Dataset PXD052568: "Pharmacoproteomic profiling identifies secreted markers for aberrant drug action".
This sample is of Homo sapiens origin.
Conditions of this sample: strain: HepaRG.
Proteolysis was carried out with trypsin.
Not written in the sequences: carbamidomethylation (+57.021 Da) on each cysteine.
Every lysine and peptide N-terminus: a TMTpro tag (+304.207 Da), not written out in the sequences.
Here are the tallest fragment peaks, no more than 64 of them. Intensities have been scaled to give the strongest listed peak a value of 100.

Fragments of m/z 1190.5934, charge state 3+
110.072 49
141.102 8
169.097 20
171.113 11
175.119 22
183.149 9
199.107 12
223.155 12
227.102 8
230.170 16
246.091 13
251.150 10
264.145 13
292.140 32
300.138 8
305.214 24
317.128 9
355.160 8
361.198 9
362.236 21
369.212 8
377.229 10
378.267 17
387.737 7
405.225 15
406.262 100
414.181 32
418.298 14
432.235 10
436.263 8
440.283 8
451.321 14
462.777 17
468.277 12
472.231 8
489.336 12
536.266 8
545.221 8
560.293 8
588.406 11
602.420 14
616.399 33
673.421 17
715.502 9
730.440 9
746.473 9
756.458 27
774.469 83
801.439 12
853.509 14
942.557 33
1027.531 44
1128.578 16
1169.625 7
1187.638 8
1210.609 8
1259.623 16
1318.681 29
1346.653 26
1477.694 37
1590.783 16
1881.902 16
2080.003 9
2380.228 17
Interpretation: TPIGTPAMNMATPTPGHIMSMTPEQLQAWR
Estimated confidence: 0.99
Mods: only the fixed ones
Chemical formula: C149[13C]7H250N40[15N]2O45S4
Calculated monoisotopic mass: 3568.7624 Da
Cleavages seen: 20 of 29
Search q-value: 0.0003
Order not shown by the fragments: P2-I3, P6-A7, M8-N9, A11-T12, P13-T14, P15-H17, P23-E24, Q25-L26
Fragment ions: 406.262: b1, 774.469: b5, 110.072: immonium H, 1027.531: y8, 1477.694: y12, 942.557: b7, 616.399: b3, 414.181: int PAMN, 292.140: int PGH, 1318.681: b10, 756.458: b5-18, 1346.653: y11, 305.214: whole tag, 175.119: y1, 169.097: int PA, 378.267: a1, 673.421: b4, 1259.623: y10, 1590.783: y13, 1128.578: y9, 1881.902: y16, 405.225: int PGHI, 853.509: b6-18, 246.091: int MN, 199.107: int TP, 801.439: y6, 223.155: int HI-28, 171.113: int IG, 588.406: a3, 432.235: y3, 251.150: int HI, 746.473: a5, 2080.003: y18, 361.198: y2, 317.128: int AMN, 536.266: int PGHIM, 545.221: int PAMNM, 141.102: int PA-28, 560.293: y4, 1187.638: b9, 369.212: int PIGT, 355.160: int PEQ, 300.138: int PAM, 227.102: int PE, 1169.625: b9-18